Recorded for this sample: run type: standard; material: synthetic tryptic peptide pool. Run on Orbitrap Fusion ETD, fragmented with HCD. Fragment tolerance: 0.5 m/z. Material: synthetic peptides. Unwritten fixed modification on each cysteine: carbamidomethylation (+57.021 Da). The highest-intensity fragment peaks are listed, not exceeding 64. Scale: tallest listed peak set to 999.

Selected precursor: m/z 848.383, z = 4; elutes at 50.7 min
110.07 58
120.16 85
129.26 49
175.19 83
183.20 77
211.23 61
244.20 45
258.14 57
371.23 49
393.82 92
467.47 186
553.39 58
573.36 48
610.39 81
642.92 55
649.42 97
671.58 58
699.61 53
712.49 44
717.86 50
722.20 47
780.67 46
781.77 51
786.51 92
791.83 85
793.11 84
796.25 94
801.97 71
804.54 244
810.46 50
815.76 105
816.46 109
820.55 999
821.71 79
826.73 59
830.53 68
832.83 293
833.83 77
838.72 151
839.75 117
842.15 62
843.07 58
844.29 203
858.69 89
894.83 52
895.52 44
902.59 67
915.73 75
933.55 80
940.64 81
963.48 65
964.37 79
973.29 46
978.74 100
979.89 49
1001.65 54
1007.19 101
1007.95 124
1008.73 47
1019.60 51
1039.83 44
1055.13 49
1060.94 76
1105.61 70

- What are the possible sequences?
  LPCSDNCTALM[Oxidation]VSHILQSELGDFHEETDR, 99%

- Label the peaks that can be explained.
  - 175.19: y1
- 649.42: y5
- 786.51: y6
- 393.82: y6²⁺
- 933.55: y7
- 467.47: y7²⁺
- 1105.61: y9
- 838.72: y14²⁺
- 963.48: y16²⁺
- 1007.19: y17²⁺
- 791.83: y20³⁺
- 1007.95: y26³⁺
- 211.23: b2
- 371.23: b3
- 573.36: b5
- 1019.60: b9
- 801.97: b14²⁺
- 858.69: b15²⁺
- 793.11: b14-H2O²⁺
- 183.20: a2
- 844.29: parent-H2O⁴⁺
- 110.07: imm(H)
- 120.16: imm(F)

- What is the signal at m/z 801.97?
  m/z 801.97 corresponds to b14²⁺, i.e. the first 14 residues (LPCSDNCTALMVSH), charge 2+.